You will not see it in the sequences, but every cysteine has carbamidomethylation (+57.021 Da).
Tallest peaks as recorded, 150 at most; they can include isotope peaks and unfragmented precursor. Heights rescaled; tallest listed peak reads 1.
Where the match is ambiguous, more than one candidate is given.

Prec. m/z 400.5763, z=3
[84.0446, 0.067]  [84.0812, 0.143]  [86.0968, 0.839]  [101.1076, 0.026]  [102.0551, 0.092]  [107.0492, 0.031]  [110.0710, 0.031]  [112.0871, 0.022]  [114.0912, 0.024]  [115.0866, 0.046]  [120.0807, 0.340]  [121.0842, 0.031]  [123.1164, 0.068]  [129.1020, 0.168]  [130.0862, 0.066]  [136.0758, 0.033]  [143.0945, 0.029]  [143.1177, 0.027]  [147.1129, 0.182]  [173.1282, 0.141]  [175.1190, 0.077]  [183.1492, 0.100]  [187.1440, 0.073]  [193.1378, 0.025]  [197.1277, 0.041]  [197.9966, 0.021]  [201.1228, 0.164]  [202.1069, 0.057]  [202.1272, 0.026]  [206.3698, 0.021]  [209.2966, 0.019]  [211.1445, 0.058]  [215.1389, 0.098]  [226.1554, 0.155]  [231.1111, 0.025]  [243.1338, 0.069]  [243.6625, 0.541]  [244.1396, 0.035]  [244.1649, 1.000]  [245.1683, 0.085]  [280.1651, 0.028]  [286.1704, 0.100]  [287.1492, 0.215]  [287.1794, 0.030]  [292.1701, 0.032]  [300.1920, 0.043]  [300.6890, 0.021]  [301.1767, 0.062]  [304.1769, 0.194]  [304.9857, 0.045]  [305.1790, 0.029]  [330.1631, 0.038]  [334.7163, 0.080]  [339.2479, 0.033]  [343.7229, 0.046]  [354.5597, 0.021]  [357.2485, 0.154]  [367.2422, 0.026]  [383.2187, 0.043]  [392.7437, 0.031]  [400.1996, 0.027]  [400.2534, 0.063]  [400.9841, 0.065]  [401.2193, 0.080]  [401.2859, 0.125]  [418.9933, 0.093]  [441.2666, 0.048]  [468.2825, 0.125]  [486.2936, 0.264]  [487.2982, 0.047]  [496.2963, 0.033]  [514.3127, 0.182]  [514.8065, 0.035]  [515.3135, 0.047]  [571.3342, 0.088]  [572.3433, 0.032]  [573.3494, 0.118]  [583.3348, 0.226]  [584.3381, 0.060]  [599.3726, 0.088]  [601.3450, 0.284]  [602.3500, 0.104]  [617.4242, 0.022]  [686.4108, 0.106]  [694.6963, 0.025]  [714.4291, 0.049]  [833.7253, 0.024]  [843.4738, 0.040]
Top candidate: FRPLSLELPK - firm, 99%
Modified residues: none; Calculated mass: 1198.7074 Da; Mass error: -0.3 ppm; Share of listed intensity explained: 73%; Bond coverage: 7 of 9; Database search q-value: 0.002; Measured neutral mass: 1198.707 Da
Peak assignments:
* 147.1129 = y1 +K
* 244.1649 = y2 +P
* 357.2485 = y3 +L
* 486.2936 = y4 +E
* 599.3726 = y5 +L
* 300.1920 = y5^2
* 686.4108 = y6 +S
* 304.1769 = b2 +FR
* 514.3127 = b4 +PL
* 601.3450 = b5 +S
* 301.1767 = b5^2
* 714.4291 = b6 +L
* 843.4738 = b7 +E
* 129.1020 = y1-H2O
* 130.0862 = y1-NH3
* 226.1554 = y2-H2O
* 468.2825 = y4-H2O
* 286.1704 = b2-H2O
* 287.1492 = b2-NH3
* 383.2187 = b3-H2O
* 583.3348 = b5-H2O
* 292.1701 = b5-H2O^2
* 573.3494 = a5
* 173.1282 = internal LS-CO
* 183.1492 = internal PL-CO
* 201.1228 = internal LS
* 211.1445 = internal PL
* 215.1389 = internal LE-CO
* 243.1338 = internal LE
* 84.0446 = imm. E-H2O
* 84.0812 = imm. K-NH3
* 86.0968 = imm. L/I
* 101.1076 = imm. K
* 102.0551 = imm. E
* 112.0871 = imm. R-NH3
* 120.0807 = imm. F
* 121.0842 = imm. F 13C
* 202.1272 = internal LS 13C
* 245.1683 = y2 13C
* 305.1790 = b2 13C
* 487.2982 = y4 13C
* 515.3135 = b4 13C
* 584.3381 = b5-H2O 13C
* 602.3500 = b5 13C

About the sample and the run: Enzyme used for proteolysis: trypsin. Fragment spectra were generated by HCD and measured on Q Exactive HF-X.